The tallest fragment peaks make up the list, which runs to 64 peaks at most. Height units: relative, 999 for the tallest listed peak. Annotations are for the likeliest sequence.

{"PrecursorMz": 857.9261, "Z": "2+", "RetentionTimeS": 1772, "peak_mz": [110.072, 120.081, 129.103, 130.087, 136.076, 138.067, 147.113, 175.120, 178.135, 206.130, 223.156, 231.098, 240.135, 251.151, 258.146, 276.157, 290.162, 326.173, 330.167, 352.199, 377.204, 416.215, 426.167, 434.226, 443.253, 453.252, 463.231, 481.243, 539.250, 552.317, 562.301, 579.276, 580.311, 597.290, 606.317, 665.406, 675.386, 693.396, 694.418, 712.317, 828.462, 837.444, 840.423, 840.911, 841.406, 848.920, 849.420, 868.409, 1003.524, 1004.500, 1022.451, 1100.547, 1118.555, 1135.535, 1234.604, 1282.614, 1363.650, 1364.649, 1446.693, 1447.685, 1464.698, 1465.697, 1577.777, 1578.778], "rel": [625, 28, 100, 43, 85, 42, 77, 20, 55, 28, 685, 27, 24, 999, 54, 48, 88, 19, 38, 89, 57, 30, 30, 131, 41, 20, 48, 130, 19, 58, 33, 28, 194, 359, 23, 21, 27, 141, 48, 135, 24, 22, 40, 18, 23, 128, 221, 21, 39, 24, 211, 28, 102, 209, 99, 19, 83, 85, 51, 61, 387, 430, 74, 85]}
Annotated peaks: 110.072 -> Imm-H | 120.081 -> Imm-F | 129.103 -> y1-18 | 130.087 -> y1-17 | 136.076 -> Imm-Y | 147.113 -> y1 | 223.156 -> a2 | 231.098 -> int. TE | 251.151 -> b2 | 258.146 -> y2-18 | 276.157 -> y2 | 330.167 -> int. TEV | 352.199 -> b3 | 377.204 -> y3 | 416.215 -> y4-18 | 426.167 -> int. YFD | 434.226 -> y4 | 443.253 -> int. LTEV | 463.231 -> b4-18 | 481.243 -> b4 | 539.250 -> int. LYFD | 552.317 -> a5 | 562.301 -> b5-18 | 579.276 -> y5-18 | 580.311 -> b5 | 597.290 -> y5 | 675.386 -> b6-18 | 693.396 -> b6 | 712.317 -> y6 | 848.920 -> parent-18^2 | 849.420 -> parent-18^2 M+1 | 1003.524 -> b8 | 1022.451 -> y8 | 1100.547 -> b9-18 | 1118.555 -> b9 | 1135.535 -> y9 | 1234.604 -> y10 | 1363.650 -> y11 | 1364.649 -> y11 M+1 | 1446.693 -> y12-18 | 1447.685 -> y12-18 M+1 | 1464.698 -> y12 | 1465.697 -> y12 M+1 | 1577.777 -> y13 | 1578.778 -> y13 M+1
Match: HLTEVLYFDYGTEK [almost certain, 99%]
Molecular formula: C80H115N17O25; Explained intensity: 92%; Bonds covered: 12 of 13; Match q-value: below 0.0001; From protein: H(2)/formate:CoB-CoM heterodisulfide,ferredoxin reductase subunit B1 (hdrB1, Q6LY38); Location: 126-139; Taxon: Methanococcus maripaludis

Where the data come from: Organisms in this study: Nitratidesulfovibrio vulgaris str. Hildenborough and Methanococcus maripaludis S2. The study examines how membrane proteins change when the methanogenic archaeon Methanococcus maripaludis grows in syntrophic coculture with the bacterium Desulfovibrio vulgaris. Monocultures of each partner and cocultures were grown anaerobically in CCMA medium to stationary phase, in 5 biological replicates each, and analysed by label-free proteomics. The proteins underwent trypsin digestion. MS2 spectra: HCD, acquired on Orbitrap Exploris 480.